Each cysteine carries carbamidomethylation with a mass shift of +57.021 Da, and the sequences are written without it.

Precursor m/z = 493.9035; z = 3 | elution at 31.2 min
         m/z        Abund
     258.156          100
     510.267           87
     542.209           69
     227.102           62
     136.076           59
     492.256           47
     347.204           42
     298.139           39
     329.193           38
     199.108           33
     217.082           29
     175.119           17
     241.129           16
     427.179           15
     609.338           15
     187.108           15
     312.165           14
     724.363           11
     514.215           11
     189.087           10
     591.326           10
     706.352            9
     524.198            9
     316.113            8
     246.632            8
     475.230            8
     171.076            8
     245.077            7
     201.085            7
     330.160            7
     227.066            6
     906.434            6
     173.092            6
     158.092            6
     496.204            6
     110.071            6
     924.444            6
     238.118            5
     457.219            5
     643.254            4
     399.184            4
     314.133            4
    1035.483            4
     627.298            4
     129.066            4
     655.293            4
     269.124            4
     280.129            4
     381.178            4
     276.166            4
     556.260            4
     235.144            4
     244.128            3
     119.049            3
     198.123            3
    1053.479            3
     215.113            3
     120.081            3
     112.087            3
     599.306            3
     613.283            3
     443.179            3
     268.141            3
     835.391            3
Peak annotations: {"258.156": "y2-H2O+", "510.267": "y4+", "542.209": "PEAED internal", "227.102": "PE internal", "136.076": "immonium Y", "492.256": "y4-H2O+", "347.204": "y3+", "298.139": "PEA internal", "329.193": "y3-H2O+", "199.108": "PE-CO internal", "217.082": "b2+", "175.119": "y1+", "427.179": "PEAE internal", "609.338": "y5+", "724.363": "y6+", "189.087": "a2+", "591.326": "y5-H2O+", "706.352": "y6-H2O+", "316.113": "AED internal", "246.632": "y4-H2O++", "245.077": "ED internal", "201.085": "EA internal", "227.066": "ED-H2O internal", "906.434": "y8-H2O+", "173.092": "AT internal", "158.092": "y1-NH3+", "924.444": "y8+", "1035.483": "y9-H2O+", "627.298": "b6+", "280.129": "PEA-H2O internal", "276.166": "y2+", "556.260": "b5+", "1053.479": "y9+", "112.087": "immonium R-NH3", "599.306": "a6+", "835.391": "y7-H2O+"}
Rank 1: TDIPEAEDVYATR
Confidence: high
Mods: none; Formula: C63H98N16O25; Calculated mass: 1478.6889 Da; Intensity explained: 82%; Order not fixed by the main ion series: T1-D2, I3-P4

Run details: Conditions of this sample: run type: standard. Fragmented using HCD. Source: synthetic peptides.